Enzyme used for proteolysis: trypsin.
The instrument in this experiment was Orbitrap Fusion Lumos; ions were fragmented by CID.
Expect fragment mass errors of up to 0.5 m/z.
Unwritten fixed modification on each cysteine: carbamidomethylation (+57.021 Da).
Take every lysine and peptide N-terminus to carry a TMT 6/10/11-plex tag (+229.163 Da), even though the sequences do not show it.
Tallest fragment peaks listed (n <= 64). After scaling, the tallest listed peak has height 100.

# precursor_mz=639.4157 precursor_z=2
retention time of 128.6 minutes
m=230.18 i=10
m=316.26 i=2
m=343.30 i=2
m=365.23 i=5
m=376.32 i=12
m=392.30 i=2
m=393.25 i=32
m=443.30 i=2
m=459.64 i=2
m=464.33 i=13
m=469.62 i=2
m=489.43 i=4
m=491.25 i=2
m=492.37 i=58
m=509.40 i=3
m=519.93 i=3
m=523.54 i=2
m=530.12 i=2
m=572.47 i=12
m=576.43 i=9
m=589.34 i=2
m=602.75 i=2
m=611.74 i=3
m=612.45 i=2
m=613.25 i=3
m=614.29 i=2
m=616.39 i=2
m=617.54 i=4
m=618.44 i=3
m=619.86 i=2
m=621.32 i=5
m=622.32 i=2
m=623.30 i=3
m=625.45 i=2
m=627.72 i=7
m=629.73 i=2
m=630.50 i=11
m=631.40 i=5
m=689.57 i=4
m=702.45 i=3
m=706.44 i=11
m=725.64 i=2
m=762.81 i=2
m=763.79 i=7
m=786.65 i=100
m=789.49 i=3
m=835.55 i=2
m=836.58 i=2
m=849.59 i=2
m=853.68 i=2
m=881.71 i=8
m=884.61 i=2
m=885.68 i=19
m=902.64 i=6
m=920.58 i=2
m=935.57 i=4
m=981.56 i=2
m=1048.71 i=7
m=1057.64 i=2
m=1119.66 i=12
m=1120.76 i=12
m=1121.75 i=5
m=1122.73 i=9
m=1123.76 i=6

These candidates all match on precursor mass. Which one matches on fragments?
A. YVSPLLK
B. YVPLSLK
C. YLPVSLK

B
The b and y ions that match come to 10 for A, 13 for B and 9 for C.

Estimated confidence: 99%
Assignments: a1 at 365.23, y1 at 376.32, b1 at 393.25, a2 at 464.33, y2 at 489.43, b2 at 492.37, y3 at 576.43, prec-H2O²⁺ at 630.50, y4 at 689.57, b4 at 702.45, y5 at 786.65, b5 at 789.49, b6-H2O at 884.61, y6 at 885.68, b6 at 902.64